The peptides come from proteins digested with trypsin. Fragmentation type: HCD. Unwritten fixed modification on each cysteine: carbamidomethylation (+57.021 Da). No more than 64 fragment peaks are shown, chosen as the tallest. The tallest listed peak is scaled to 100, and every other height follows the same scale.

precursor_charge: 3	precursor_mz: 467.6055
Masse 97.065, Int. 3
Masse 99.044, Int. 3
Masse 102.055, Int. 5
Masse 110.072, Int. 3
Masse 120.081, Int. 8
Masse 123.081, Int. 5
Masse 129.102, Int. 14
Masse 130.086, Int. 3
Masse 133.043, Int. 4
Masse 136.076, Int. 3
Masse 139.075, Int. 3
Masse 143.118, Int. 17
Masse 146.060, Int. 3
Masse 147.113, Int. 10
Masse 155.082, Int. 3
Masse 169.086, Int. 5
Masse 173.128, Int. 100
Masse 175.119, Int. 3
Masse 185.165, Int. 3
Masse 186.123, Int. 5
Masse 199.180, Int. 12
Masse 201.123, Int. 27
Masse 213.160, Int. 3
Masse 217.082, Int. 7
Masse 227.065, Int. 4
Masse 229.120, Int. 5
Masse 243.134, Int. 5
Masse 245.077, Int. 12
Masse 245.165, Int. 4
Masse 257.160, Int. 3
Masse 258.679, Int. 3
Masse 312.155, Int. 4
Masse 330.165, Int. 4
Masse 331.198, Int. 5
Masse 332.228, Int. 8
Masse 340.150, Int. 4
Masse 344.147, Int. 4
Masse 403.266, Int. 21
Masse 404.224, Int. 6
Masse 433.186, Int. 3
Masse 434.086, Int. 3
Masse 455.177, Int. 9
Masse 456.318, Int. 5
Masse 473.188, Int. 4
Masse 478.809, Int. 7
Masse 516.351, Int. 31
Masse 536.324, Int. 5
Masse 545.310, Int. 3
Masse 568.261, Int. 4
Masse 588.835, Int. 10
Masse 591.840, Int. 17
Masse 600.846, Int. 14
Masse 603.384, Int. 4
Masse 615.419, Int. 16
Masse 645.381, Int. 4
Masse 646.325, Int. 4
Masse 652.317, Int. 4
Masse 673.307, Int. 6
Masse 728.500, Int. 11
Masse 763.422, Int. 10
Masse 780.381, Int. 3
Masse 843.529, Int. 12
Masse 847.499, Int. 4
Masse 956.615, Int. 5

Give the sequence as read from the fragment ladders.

The precursor, m/z 467.6055 with charge state 3+, has neutral mass 1399.795 Da.

y-ion series, C-terminus onward, starting at 19.018 (water plus a proton):
y1 147.113: +128.095 = K
y3 332.228: +185.115 = possibly G + K (order not shown)
y4 403.266: +71.038 = A
y5 516.351: +113.085 = L/I
y6 615.419: +99.068 = V
y7 728.500: +113.081 = L/I
y8 843.529: +115.029 = D
y9 956.615: +113.086 = L/I
Step from the last y ion to MH+: 444.19 = a gap, not read here

From the N-terminus, the b series, with one proton (1.007) as its origin:
b2 201.123: +200.116 = possibly L/I + S, or T + V (order not shown)
b3 330.165: +129.042 = E
b ion 673.307: +343.142 = a gap, not read here

The complement of y 956.615 lies 115.03 from b 330.165: D

Putting the steps together: [gap 200.116]EDLDLVLA[gap 185.115]K. This is not a full sequence. Mass does not tell L from I, so L stands for either.

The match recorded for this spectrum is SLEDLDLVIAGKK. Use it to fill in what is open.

200.116 Da is SL, whose residues add up to 200.116.
185.115 Da is GK, whose residues add up to 185.116.
Total: 1399.792 Da calculated, 1399.795 Da from the precursor.

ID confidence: 0.99
Fragment matches: imm E 102.055; y1-H2O 129.102; y1-NH3 130.086; y1 147.113; a2 173.128; int(LV-CO) 185.165; int(GK) 186.123; b2 201.123; int(LV) 213.160; int(ED-CO) 217.082; int(ED-H2O) 227.065; int(DL) 229.120; int(LE) 243.134; int(ED) 245.077; int(AGK) 257.160; y5²⁺ 258.679; b3-H2O 312.155; b3 330.165; y3 332.228; int(DLD) 344.147; y4 403.266; int(EDLD) 473.188; y9²⁺ 478.809; y5 516.351; y10²⁺ 536.324; y11-H2O²⁺ 591.840; y11²⁺ 600.846; y6 615.419; b6 673.307; y7 728.500; y8 843.529; y9 956.615